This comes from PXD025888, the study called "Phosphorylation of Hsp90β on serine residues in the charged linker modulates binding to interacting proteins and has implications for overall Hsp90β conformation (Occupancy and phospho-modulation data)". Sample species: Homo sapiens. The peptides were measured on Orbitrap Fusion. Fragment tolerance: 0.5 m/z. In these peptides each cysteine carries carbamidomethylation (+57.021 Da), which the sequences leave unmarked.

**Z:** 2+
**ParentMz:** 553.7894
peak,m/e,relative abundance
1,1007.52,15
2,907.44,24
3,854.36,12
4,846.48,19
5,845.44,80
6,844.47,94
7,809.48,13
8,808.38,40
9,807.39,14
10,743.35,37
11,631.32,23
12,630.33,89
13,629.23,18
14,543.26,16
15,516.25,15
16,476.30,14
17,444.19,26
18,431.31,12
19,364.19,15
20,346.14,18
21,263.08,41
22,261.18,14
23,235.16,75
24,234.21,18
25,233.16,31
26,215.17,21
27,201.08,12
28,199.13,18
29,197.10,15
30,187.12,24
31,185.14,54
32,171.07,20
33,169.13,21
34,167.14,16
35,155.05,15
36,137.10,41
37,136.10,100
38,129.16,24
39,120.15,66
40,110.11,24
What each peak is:
185.14  y1 +R(+10.01)
444.19  y4 +SGD
543.26  y5 +V
630.33  y6 +S
743.35  y7 +L
844.47  y8 +T
1007.52  y9 +Y
263.08  b2 +VY
364.19  b3 +T
807.39  b8
167.14  y1-H2O
346.14  b3-H2O
235.16  a2
136.10  imm. Y
631.32  y6 isotope
Sequences that fit:
1. VYTLSVSGDR(+10.01), probability 0.99
Modified residues: a heavy SILAC label on R10 | Cleavages seen: 8 of 9 | From protein: Mitotic checkpoint protein BUB3 (BUB3, O43684) | Residues: 140-149 | Protein's organism: Homo sapiens | Neutral mass: 1105.564 Da | Order not fixed by the main ion series: S7-G8